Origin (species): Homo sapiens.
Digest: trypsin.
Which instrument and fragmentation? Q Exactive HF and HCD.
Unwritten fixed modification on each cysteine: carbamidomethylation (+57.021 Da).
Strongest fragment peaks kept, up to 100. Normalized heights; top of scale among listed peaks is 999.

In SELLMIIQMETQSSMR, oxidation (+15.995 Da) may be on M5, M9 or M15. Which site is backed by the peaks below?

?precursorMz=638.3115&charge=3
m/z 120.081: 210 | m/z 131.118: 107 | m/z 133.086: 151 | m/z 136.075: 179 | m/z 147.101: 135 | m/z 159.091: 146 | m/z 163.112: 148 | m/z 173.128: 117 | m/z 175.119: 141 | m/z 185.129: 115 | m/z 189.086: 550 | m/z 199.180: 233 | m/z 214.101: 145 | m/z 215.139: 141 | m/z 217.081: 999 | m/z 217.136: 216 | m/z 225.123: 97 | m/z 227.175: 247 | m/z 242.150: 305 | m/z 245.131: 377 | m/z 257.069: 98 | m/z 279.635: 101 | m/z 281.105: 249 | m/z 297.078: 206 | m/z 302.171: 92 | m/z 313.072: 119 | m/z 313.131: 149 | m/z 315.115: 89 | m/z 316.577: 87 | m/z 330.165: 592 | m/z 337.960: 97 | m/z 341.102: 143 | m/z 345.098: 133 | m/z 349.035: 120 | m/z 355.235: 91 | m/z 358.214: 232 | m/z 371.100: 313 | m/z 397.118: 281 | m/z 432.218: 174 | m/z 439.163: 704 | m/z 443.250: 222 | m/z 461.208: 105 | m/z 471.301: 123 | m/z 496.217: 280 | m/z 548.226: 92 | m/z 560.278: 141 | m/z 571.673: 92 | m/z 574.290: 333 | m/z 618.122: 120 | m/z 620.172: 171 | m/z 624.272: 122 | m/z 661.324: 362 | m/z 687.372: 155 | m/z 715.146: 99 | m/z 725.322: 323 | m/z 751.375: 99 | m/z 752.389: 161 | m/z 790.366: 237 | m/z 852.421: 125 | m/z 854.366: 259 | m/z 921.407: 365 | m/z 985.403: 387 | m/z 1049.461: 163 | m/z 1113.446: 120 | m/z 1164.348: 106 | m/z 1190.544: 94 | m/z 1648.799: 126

M15 is the site: SELLMIIQMETQSSM(ox)R. Ion evidence (y4+ at 496.217, y6+ at 725.322 and y7+ at 854.366) fits M15, not M9. M15, not M5, is consistent with b5+ at 574.290, y6+ at 725.322 and y8+ at 985.403.

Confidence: 0.99
Assigned peaks:
  175.119 y1+
  189.086 a2+
  217.081 b2+
  302.171 a3+
  330.165 b3+
  355.235 IIQ internal
  358.214 LLM internal
  432.218 y4-CH4SO+
  443.250 b4+
  471.301 LLMI internal
  496.217 y4+
  548.226 y9-H2O++
  560.278 y5-CH4SO+
  574.290 b5+
  624.272 y5+
  661.324 y6-CH4SO+
  687.372 b6+
  725.322 y6+
  790.366 y7-CH4SO+
  854.366 y7+
  921.407 y8-CH4SO+
  985.403 y8+
  1049.461 y9-CH4SO+